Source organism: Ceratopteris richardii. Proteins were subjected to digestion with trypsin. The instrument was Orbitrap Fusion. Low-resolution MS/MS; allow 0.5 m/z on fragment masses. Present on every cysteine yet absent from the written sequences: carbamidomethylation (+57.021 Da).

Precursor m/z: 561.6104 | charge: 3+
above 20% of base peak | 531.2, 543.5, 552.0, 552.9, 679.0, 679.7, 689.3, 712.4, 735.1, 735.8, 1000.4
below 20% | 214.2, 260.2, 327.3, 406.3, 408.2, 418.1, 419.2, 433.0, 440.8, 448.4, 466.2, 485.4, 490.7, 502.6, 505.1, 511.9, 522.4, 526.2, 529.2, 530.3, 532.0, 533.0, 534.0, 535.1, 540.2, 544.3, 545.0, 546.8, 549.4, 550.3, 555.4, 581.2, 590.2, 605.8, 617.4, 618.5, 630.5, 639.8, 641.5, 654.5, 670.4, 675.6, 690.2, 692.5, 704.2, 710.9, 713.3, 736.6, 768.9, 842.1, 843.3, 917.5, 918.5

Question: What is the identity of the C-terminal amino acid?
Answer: Residue: lysine (K).

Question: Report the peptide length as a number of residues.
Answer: 16 residues.

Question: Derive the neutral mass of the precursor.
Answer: Neutral mass = 3 × (m/z − 1.00728) = 1681.809 Da.

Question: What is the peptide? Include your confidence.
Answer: VNLPNGDM(ox)VGHTGDIK
Certainty: high, 99%
Other contenders: none found

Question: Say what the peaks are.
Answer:
m/z 260.2: y2+
m/z 670.4: y6+
m/z 545.0: y10++
m/z 630.5: y12++
m/z 679.0: y13++
m/z 735.8: y14++
m/z 490.7: y14+++
m/z 214.2: b2+
m/z 327.3: b3+
m/z 712.4: b14++
m/z 768.9: b15++
m/z 406.3: b4-H2O+
m/z 617.4: b12-H2O++

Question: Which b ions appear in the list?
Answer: b2, b3, b14 and b15.

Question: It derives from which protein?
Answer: phosphoglycerate mutase (2,3-diphosphoglycerate-independent) (KP509_03G047400, A0A8T2V3S1), residues 426 to 441.

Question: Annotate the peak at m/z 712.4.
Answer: That peak, m/z 712.4, is b14++: the first 14 residues (VNLPNGDMVGHTGD), charge 2+.

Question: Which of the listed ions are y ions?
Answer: y2, y6, y10, y12, y13 and y14.